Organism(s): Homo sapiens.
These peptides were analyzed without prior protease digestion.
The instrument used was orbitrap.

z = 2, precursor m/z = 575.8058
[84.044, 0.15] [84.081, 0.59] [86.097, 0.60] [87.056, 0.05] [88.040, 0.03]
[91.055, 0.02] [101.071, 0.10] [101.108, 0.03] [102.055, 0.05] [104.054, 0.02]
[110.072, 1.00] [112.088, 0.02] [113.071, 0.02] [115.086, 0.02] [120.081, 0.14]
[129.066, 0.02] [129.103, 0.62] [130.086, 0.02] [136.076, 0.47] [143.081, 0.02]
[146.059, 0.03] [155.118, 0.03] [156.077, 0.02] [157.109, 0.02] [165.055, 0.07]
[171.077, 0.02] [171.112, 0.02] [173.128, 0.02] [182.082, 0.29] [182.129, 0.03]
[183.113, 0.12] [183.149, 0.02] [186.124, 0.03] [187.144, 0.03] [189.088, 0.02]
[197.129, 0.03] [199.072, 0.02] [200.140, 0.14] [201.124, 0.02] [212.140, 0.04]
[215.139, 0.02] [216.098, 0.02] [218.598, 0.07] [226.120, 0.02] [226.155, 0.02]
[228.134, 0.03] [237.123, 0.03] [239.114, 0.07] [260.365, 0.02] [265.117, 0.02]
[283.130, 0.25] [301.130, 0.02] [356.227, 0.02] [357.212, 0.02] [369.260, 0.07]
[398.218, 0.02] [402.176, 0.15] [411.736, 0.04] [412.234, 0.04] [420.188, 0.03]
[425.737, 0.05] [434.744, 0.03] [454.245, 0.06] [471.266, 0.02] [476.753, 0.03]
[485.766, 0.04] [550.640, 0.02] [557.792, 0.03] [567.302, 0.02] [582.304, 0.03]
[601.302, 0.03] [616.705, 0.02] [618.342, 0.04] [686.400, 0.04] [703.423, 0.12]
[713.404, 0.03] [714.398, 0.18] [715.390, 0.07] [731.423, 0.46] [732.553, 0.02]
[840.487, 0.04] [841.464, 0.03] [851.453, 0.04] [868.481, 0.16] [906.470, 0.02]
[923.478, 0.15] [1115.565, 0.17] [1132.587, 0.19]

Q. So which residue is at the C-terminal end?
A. It is tyrosine (Y).

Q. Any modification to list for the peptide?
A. No modifications to list.

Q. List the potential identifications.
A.
  QVSRFLHTY: high, 99%

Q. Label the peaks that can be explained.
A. imm. H 110.072 | imm. L/I 86.097 | imm. Y 136.076 | b_6 731.423 | y_1 182.082 | y_2 283.130 | b_6-NH3 714.398 | b_7 868.481 | imm. Q-NH3 84.044 | y_3-H2O 402.176 | y_7 923.478 | imm. F 120.081 | a_2 200.140 | a_6 703.423 | a_1 101.071 | int HT 239.114 | b_4-NH3 454.245 | b_7-H2O++ 425.737 | a_7 840.487 | b_5 618.342 | b_7-NH3 851.453 | b_6-H2O 713.404 | b_7++ 434.744 | b_2 228.134 | y_3 420.188 | b_8-NH3++ 476.753 | imm. R-NH3 112.088 | int FLH 398.218 | b_4 471.266 | b_6-H2O++ 357.212 | y_2-H2O 265.117

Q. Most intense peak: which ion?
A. The identity of the m/z 110.072 peak is imm. H: the immonium ion of histidine.